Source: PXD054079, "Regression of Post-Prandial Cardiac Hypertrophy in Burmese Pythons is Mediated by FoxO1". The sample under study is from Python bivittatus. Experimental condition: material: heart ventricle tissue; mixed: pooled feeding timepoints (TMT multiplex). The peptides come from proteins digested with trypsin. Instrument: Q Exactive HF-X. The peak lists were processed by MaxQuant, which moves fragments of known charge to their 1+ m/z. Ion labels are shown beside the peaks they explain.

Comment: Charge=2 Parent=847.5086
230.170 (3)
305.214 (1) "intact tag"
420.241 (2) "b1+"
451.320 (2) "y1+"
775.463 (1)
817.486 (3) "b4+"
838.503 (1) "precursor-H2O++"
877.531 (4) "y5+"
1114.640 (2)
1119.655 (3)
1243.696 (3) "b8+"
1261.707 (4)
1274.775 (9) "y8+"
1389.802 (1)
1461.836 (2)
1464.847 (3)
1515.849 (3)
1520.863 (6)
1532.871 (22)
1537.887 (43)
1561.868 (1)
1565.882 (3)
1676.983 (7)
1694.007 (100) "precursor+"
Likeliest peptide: (tmtpro)-DQIRPSLEK(tmtpro) 90%
Modifications: a TMTpro tag on the N-terminus and a TMTpro tag on K9; Molecular formula: C62[13C]14H130N16[15N]4O22; Theoretical neutral mass: 1693.0020 Da; Matched intensity: 55%; Cleavages seen: 3 of 8; From protein: Catenin alpha-3-like (LOC103049537, A0A9F2WLE7)